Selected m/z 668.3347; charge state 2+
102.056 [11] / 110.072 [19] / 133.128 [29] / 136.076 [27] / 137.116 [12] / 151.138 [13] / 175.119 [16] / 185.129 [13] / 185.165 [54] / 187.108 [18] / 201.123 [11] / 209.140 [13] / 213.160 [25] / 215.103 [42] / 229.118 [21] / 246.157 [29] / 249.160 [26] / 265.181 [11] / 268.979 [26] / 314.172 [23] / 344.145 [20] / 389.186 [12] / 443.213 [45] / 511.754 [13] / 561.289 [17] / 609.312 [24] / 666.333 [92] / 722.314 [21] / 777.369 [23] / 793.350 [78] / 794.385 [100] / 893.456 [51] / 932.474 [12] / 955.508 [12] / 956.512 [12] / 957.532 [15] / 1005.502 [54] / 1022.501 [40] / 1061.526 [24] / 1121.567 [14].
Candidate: VDVEVQGPHEAR - confident
Modifications: none; Elemental formula: C56H90N18O20; Precursor error: -2.3 ppm; Share of listed intensity explained: 57%; Protein: Helicase MOV-10 (MOV10, Q9HCE1); Precursor neutral mass: 1334.655 Da; Residues the ladder does not order: V1-D2, P8-E10
Identified fragments: 175.12 y1 | 246.16 y2 | 609.31 y5 | 666.33 y6 | 794.39 y7 | 893.46 y8 | 1022.50 y9 | 511.75 y9++ | 1121.57 y10 | 561.29 y10++ | 215.10 b2 | 314.17 b3 | 443.21 b4 | 777.37 y7-NH3 | 389.19 y7-NH3++ | 187.11 a2 | 201.12 internal VE-CO | 229.12 internal VE | 344.15 internal DVE | 102.06 imm(E) | 110.07 imm(H)

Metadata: Derived from Homo sapiens. Conditions of this sample: material: cultured cells; method: SILAC triplex (light, medium, heavy), Q Exactive HCD DDA; mixed cell types: embryonic stem cells, embryonic stem cell-derived MSC, bone marrow-derived MSC; extract: chromatin-bound protein fraction; fraction: 2. The method of fragmentation was HCD.